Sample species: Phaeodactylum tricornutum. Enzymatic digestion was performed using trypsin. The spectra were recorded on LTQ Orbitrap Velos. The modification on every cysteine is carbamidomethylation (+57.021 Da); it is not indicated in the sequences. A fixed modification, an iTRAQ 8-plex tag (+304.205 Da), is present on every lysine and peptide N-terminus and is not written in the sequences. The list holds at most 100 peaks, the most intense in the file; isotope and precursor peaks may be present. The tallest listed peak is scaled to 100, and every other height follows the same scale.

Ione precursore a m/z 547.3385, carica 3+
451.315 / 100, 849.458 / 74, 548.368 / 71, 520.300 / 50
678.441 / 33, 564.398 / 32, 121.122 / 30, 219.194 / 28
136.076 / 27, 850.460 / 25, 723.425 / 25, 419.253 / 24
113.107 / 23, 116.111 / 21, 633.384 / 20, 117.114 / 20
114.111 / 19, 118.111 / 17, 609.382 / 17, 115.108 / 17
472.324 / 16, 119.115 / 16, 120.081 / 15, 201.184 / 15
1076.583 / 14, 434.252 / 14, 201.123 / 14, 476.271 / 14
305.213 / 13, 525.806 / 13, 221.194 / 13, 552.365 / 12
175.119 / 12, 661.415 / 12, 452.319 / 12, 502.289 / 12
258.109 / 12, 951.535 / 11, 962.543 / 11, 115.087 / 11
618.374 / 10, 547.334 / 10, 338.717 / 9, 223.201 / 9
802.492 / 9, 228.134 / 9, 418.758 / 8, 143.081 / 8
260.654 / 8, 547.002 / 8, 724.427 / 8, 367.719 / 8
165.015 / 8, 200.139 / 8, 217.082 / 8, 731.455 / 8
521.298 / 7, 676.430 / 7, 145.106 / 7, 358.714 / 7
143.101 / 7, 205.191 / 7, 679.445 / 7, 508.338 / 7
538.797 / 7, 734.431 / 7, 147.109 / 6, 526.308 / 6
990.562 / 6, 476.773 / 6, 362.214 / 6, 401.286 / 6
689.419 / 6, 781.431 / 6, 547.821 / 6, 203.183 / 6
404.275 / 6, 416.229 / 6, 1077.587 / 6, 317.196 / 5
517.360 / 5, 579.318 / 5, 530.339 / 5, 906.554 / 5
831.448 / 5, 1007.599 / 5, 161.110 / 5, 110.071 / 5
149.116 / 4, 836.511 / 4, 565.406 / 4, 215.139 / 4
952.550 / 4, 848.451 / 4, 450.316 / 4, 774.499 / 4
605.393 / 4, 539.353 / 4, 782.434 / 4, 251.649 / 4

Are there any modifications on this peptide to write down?
No.

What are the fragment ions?
m/z 451.315: y1
m/z 849.458: b5
m/z 520.300: b2
m/z 678.441: y3
m/z 564.398: y2
m/z 121.122: tag reporter
m/z 850.460: b5 M+1
m/z 419.253: b1
m/z 113.107: tag reporter
m/z 116.111: tag reporter
m/z 633.384: b3
m/z 117.114: tag reporter
m/z 114.111: tag reporter
m/z 118.111: tag reporter
m/z 115.108: tag reporter
m/z 119.115: tag reporter
m/z 1076.583: b7
m/z 305.213: tag ion
m/z 661.415: y3-NH3
m/z 452.319: y1 M+1
m/z 502.289: b2-H2O
m/z 962.543: b6
m/z 547.334: precursor 3+
m/z 228.134: internal-IN
m/z 200.139: internal-IN-CO
m/z 217.082: internal-TD
m/z 679.445: y3 M+1
m/z 734.431: b4
m/z 1077.587: b7 M+1
m/z 906.554: y5
m/z 831.448: b5-H2O
m/z 1007.599: y6
m/z 565.406: y2 M+1
m/z 215.139: internal-TL
m/z 774.499: y4-NH3
m/z 605.393: a3

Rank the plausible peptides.
NTLTDINLK
Probability: 90%

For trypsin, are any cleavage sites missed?
No, none.

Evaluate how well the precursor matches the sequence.
The m/z calculates to 547.3328, so the error is +10.4 ppm.

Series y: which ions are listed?
y1, y2, y3, y5 and y6.